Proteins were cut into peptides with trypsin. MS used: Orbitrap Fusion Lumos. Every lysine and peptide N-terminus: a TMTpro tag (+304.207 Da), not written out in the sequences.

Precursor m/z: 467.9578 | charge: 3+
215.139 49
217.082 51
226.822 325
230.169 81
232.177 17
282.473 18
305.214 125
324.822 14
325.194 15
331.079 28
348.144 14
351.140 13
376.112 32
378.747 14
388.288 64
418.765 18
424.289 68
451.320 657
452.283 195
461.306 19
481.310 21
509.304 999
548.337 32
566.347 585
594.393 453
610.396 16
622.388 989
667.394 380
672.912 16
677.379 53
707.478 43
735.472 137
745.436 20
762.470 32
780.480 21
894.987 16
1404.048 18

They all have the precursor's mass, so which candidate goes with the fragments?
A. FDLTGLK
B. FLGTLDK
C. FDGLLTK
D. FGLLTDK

Final answer: D, FGLLTDK.

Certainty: very strong
Peak labels: 215.139 is LT internal; 217.082 is TD internal; 305.214 is whole tag; 325.194 is y3-H2O++; 424.289 is a1; 451.320 is y1; 452.283 is b1; 481.310 is a2; 509.304 is b2; 548.337 is y2-H2O; 566.347 is y2; 594.393 is a3; 622.388 is b3; 667.394 is y3; 707.478 is a4; 735.472 is b4; 762.470 is y4-H2O; 780.480 is y4